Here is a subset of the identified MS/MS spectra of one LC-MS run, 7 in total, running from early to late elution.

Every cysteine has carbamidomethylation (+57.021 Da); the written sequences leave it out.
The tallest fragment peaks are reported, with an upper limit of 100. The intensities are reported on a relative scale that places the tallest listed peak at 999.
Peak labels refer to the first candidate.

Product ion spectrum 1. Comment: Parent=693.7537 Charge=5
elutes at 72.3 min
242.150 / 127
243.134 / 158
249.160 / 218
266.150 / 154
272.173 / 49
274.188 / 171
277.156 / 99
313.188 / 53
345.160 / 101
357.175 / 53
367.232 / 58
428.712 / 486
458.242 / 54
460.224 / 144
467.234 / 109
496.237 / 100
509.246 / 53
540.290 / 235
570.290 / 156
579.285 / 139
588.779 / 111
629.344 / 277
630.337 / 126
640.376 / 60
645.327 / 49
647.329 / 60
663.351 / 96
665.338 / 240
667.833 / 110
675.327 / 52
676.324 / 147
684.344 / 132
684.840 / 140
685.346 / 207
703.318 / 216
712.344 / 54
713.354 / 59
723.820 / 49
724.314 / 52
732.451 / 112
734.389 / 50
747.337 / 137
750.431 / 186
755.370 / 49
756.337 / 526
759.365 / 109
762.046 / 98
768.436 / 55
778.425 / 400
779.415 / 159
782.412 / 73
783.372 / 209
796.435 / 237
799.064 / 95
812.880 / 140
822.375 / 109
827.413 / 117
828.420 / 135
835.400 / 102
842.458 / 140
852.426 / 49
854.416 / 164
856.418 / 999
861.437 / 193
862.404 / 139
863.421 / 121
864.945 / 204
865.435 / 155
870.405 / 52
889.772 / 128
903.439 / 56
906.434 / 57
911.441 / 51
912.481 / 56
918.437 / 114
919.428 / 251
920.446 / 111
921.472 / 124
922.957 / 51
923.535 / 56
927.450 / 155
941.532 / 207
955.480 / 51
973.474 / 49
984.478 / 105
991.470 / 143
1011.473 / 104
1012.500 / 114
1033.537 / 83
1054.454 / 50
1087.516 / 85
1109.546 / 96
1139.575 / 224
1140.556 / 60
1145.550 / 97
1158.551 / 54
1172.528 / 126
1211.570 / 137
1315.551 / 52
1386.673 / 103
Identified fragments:
274.19 y2 +VR
540.29 y4 +HE
712.34 y6 +GD
783.37 y7 +A
854.42 y8 +A
991.47 y9 +H
496.24 y9²⁺
588.78 y11²⁺ +GQ
645.33 y12²⁺ +I
1386.67 y13 +P
864.95 y17²⁺
921.47 y18²⁺ +L
1033.54 y20²⁺ +SH
762.05 y22³⁺ +MS
828.42 y24³⁺ +AQ
889.77 y26³⁺ +PS
927.45 y27³⁺ +L
796.44 b8
973.47 y9-H2O
1158.55 y11-H2O
684.84 y13-H2O²⁺
685.35 y13-NH3²⁺
827.41 y16-H2O²⁺
856.42 y17-NH3²⁺
912.48 y18-H2O²⁺
467.23 b5-H2O
665.34 b7-H2O
778.43 b8-H2O
779.42 b8-NH3
647.33 b13-NH3²⁺
922.96 b19-H2O²⁺
768.44 a8
242.15 int. LGA
713.35 y6 isotope
Leading candidate: EGAARPTLPSAQMSSHLGATLPIGQHAAGDHEVR picked at isotope +2 0.90
Calculated monoisotopic mass: 3461.7222 Da
Explained intensity: 40%
Species: Mus musculus

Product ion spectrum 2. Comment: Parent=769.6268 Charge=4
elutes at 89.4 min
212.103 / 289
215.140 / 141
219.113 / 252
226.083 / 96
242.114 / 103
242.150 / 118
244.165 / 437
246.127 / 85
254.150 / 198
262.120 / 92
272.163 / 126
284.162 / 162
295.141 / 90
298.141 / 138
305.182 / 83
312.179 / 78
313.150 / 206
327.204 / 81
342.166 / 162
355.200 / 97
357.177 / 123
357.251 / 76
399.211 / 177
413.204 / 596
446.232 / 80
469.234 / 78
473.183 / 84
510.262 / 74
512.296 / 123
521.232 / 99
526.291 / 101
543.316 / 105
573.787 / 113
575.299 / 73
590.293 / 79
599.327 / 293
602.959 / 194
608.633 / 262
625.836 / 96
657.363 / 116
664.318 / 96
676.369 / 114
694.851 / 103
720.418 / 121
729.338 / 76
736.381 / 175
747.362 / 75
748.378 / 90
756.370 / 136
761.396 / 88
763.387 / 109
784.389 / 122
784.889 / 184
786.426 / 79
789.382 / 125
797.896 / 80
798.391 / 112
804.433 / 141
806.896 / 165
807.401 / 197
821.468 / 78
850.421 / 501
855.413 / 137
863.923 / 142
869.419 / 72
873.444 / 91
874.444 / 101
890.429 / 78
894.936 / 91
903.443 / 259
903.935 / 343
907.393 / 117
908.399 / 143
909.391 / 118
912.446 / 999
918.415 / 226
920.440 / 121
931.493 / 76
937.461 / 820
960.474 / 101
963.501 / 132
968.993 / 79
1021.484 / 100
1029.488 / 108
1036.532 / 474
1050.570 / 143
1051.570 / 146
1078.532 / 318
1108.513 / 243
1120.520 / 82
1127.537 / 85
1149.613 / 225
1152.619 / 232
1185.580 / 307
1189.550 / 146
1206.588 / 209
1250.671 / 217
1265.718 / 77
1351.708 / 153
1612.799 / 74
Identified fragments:
312.18 y2 +HR
399.21 y3 +S
512.30 y4 +L
599.33 y5 +S
736.38 y6 +H
850.42 y7 +N
937.46 y8 +S
469.23 y8²⁺
1036.53 y9 +V
1149.61 y10 +L
1250.67 y11 +T
625.84 y11²⁺
1351.71 y12 +T
676.37 y12²⁺
756.37 y13²⁺ +C
1612.80 y14 +T
806.90 y14²⁺
863.92 y15²⁺ +N
912.45 y16²⁺ +P
608.63 y16³⁺
968.99 y17²⁺ +L
215.14 b2 +LT
543.32 b5 +SLQ
657.36 b6 +N
804.43 b7 +F
920.44 y8-NH3
510.26 y9-NH3²⁺
747.36 y13-H2O²⁺
797.90 y14-H2O²⁺
798.39 y14-NH3²⁺
855.41 y15-NH3²⁺
903.44 y16-H2O²⁺
903.94 y16-NH3²⁺
1127.54 y20-NH3²⁺
284.16 b3-H2O
526.29 b5-NH3
786.43 b7-H2O
873.44 b8-H2O
874.44 b8-NH3
960.47 b9-H2O
1120.52 b10-H2O
212.10 int. PN
242.15 int. LQ
262.12 int. NF
295.14 int. PNT-H2O
313.15 int. PNT
473.18 int. PNTC
807.40 y14²⁺ isotope
Leading candidate: LTSLQNFSSCLPNTCTTLVSNHSLSHR picked at isotope +1 0.99
Calculated monoisotopic mass: 3073.4710 Da
Explained intensity: 54%
Species: Mus musculus

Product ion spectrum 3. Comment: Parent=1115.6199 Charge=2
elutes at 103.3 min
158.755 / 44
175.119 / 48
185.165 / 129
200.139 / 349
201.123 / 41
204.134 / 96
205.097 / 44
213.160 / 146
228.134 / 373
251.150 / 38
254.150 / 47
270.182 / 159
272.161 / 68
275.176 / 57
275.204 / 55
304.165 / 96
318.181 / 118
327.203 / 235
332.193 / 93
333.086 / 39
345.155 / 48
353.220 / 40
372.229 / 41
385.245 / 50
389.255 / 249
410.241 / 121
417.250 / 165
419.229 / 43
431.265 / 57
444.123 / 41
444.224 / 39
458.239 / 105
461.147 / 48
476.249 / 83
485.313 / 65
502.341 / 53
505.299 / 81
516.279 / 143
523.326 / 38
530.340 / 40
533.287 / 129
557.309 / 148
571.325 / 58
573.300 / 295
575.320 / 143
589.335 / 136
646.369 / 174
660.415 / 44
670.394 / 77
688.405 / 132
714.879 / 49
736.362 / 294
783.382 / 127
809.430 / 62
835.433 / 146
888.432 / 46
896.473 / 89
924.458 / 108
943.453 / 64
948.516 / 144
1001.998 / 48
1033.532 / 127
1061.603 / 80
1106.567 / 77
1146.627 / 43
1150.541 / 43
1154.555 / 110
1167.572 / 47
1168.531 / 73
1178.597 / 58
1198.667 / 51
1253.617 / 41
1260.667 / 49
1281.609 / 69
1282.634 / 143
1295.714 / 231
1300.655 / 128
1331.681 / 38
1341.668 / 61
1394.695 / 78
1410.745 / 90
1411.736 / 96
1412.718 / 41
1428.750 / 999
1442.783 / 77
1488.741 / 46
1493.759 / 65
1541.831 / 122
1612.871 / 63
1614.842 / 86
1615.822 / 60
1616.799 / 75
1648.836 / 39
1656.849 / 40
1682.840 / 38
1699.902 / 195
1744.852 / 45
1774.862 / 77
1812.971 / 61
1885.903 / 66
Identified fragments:
275.20 y2 +KK
505.30 y4 +TE
783.38 y6 +YD
896.47 y7 +I
1033.53 y8 +H
1146.63 y9 +I
1260.67 y10 +N
1428.75 y12 +PA
714.88 y12²⁺
1541.83 y13 +I
1612.87 y14 +A
1699.90 y15 +S
213.16 b2 +LV
270.18 b3 +G
417.25 b4 +F
688.41 b7 +ISA
1410.75 y12-H2O
670.39 b7-H2O
185.17 a2
389.26 a4
254.15 int. ISA-H2O
272.16 int. ISA
304.17 int. VGF
318.18 int. GFI
353.22 int. AIPA
385.25 int. ISAI
419.23 int. FISA
533.29 int. PANIH
646.37 int. PANIHI
1411.74 y12-H2O isotope
Leading candidate: LVGFISAIPANIHIYDTEKK picked at isotope +1 0.99
Calculated monoisotopic mass: 2228.2205 Da
Explained intensity: 39%
Species: Mus musculus

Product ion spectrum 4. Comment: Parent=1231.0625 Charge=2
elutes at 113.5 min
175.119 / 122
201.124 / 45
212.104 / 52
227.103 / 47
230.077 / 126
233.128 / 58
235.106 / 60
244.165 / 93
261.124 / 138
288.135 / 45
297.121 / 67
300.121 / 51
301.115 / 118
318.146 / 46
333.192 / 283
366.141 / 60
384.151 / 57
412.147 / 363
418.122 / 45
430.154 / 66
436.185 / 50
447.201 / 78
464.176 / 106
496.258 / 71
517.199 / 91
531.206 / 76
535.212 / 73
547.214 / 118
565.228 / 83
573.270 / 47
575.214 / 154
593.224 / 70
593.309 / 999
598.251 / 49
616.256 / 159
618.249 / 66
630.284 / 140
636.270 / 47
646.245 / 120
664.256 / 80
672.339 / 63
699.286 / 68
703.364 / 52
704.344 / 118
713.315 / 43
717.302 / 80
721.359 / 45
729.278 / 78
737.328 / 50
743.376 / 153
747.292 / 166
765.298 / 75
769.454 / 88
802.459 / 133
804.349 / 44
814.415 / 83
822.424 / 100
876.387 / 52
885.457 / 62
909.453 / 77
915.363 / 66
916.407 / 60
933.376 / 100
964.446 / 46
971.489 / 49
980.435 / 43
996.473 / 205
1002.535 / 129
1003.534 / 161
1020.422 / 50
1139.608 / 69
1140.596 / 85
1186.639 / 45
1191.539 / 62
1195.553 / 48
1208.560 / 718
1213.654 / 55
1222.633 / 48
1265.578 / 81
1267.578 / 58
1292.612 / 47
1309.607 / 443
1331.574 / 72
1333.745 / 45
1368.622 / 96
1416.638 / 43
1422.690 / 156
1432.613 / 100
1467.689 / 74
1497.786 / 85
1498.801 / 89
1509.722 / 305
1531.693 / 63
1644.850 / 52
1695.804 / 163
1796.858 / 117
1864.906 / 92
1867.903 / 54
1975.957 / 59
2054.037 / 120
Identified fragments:
333.19 y2 +WK
496.26 y3 +Y
593.31 y4 +P
721.36 y5 +Q
822.42 y6 +T
909.45 y7 +S
996.47 y8 +S
1208.56 y10 +PD
1309.61 y11 +T
1422.69 y12 +I
1509.72 y13 +S
1695.80 y14 +W
1796.86 y15 +T
1867.90 y16 +A
430.15 b5
593.22 b6 +Y
664.26 b7 +A
765.30 b8 +T
704.34 y5-NH3
1191.54 y10-NH3
297.12 b4-H2O
412.15 b5-H2O
575.21 b6-H2O
646.25 b7-H2O
747.29 b8-H2O
933.38 b9-H2O
1020.42 b10-H2O
1331.57 b13-H2O
565.23 a6
201.12 int. SI
230.08 int. GGD
233.13 int. PY-CO
235.11 int. YA
261.12 int. PY
288.14 int. TW
300.12 int. PDS
301.12 int. AGGD
447.20 int. PYW
616.26 int. PDSSTQ
Leading candidate: EAGGDYATWSITPDSSTQPYWK picked at isotope +1 0.99
Calculated monoisotopic mass: 2459.0917 Da
Explained intensity: 59%
Species: Mus musculus

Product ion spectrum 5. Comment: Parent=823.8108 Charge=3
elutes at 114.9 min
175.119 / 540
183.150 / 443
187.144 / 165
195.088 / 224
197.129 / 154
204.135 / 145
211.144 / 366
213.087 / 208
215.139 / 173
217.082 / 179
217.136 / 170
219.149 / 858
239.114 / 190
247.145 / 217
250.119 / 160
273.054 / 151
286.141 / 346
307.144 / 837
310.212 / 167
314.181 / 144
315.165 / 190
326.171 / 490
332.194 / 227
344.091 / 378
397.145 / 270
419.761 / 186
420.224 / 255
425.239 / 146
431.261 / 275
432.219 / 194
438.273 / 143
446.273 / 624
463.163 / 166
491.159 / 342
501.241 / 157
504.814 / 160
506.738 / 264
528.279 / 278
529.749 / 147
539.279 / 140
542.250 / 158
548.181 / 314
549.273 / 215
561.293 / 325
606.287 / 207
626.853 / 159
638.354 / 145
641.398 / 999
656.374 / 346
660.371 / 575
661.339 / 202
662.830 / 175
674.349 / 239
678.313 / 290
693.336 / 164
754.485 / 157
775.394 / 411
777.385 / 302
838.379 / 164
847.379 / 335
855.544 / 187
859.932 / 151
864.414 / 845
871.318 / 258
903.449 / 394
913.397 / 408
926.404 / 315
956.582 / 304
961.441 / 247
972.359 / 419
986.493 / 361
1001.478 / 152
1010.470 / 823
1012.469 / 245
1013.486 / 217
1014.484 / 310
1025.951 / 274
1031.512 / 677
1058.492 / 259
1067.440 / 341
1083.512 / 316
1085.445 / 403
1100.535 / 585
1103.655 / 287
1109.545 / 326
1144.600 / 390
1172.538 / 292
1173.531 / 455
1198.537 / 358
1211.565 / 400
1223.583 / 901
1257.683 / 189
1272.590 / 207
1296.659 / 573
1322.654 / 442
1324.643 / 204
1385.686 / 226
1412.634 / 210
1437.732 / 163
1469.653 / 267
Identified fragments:
204.14 y2 +GK
332.19 y3 +Q
431.26 y4 +V
641.40 y6 +PI
754.49 y7 +L
855.54 y8 +T
956.58 y9 +T
1103.66 y10 +F
528.28 b4
656.37 b5 +K
626.85 b11²⁺
314.18 y3-H2O
315.17 y3-NH3
419.76 y8-NH3²⁺
Leading candidate: REIEKPIAVSELFTTLPIVQGK picked at isotope +1 0.90
Calculated monoisotopic mass: 2467.4050 Da
Explained intensity: 12%
Species: Mus musculus

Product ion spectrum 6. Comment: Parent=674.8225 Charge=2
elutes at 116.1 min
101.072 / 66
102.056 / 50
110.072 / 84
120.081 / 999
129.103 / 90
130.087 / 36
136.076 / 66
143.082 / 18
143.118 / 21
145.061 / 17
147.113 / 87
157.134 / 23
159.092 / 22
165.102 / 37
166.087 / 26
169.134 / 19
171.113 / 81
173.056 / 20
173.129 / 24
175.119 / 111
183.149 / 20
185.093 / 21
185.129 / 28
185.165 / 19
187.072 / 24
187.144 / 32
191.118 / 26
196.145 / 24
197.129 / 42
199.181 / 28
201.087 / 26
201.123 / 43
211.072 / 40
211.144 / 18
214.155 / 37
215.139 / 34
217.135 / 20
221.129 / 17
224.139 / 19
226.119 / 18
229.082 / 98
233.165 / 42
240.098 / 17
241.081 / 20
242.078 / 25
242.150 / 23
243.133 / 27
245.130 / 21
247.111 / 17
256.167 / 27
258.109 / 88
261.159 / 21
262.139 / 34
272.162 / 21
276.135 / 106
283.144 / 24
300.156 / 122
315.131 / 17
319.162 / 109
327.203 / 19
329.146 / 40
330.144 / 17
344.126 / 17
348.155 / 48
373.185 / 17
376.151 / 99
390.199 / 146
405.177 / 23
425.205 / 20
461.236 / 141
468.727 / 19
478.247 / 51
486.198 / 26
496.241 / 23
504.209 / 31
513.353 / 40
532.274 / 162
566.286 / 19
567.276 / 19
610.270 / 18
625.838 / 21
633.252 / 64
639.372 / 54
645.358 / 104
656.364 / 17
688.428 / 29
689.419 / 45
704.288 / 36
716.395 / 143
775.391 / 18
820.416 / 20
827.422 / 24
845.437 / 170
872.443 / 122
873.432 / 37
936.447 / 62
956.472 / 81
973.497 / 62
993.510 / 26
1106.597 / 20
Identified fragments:
147.11 y1 +K
262.14 y2 +D
319.16 y3 +G
390.20 y4 +A
461.24 y5 +A
532.27 y6 +A
645.36 y7 +L
716.40 y8 +A
845.44 y9 +E
973.50 y10 +Q
229.08 b2 +[Formyl]-EA
376.15 b3 +F
504.21 b4 +Q
633.25 b5 +E
704.29 b6 +A
129.10 y1-H2O
130.09 y1-NH3
827.42 y9-H2O
956.47 y10-NH3
478.25 y10-H2O²⁺
211.07 b2-H2O
486.20 b4-H2O
201.09 a2
348.16 a3
143.08 int. AA
145.06 int. GD-CO
157.13 int. AL-CO
173.06 int. GD
185.13 int. AL
240.10 int. QE-H2O
256.17 int. ALA
258.11 int. QE
276.14 int. FQ
315.13 int. AAGD
327.20 int. ALAA
329.15 int. QEA
405.18 int. FQE
101.07 imm Q
102.06 imm E
120.08 imm F
Leading candidate: [Formyl]-EAFQEALAAAGDK 0.85
Calculated monoisotopic mass: 1347.6307 Da
Explained intensity: 64%
Species: Mus musculus

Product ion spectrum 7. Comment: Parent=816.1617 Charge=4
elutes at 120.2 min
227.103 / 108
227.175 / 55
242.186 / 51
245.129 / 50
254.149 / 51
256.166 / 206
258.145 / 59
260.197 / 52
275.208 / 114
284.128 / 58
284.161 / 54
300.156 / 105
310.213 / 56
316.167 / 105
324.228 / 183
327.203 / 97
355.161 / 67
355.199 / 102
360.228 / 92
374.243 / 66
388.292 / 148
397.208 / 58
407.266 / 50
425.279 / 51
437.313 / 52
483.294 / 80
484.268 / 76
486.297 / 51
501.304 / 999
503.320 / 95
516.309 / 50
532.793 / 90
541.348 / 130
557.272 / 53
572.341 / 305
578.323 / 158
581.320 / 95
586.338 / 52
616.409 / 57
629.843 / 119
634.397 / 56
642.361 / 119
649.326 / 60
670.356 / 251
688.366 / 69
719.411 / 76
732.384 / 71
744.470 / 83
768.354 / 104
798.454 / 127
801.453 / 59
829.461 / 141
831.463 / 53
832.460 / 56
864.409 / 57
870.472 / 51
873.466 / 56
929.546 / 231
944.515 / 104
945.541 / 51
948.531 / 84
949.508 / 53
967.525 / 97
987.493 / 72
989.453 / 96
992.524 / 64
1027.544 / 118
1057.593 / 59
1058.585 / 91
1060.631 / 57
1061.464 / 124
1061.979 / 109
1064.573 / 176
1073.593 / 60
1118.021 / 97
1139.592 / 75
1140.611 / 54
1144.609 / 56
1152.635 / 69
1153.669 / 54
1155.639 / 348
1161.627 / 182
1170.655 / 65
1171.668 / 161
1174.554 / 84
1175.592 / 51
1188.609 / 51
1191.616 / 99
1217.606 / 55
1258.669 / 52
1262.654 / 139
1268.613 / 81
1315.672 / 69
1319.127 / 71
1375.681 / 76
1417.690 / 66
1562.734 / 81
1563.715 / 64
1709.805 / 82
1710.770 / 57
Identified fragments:
275.21 y2 +KK
388.29 y3 +I
503.32 y4 +D
616.41 y5 +L
744.47 y6 +Q
929.55 y8 +GQ
1058.59 y9 +E
1155.64 y10 +P
578.32 y10²⁺
1315.67 y11 +C
1562.73 y13 +SC
1709.81 y14 +F
989.45 y16²⁺ +HM
1118.02 y19²⁺ +LGS
1174.55 y20²⁺ +L
1268.61 y22²⁺ +ST
1319.13 y23²⁺ +T
1375.68 y24²⁺ +L
987.49 y26³⁺ +PL
300.16 b3 +ADL
397.21 b4 +P
486.30 y4-NH3
649.33 y11-H2O²⁺
258.15 int. LGS
324.23 int. LPL
425.28 int. PLLT
437.31 int. LPLL
Leading candidate: ADLPLLTSTLLGSHMFSCCPEGQQLDIKK picked at isotope +2 0.99
Calculated monoisotopic mass: 3258.6087 Da
Explained intensity: 28%
Species: Mus musculus

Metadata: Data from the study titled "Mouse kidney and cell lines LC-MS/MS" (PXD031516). The sample was prepared from Mus musculus. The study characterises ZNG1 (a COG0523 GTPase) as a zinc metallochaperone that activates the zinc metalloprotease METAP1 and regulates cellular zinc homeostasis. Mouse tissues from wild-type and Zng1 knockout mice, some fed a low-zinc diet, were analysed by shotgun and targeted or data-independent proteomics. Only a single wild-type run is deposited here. Protease for the digest: trypsin. Precursors were fragmented using HCD.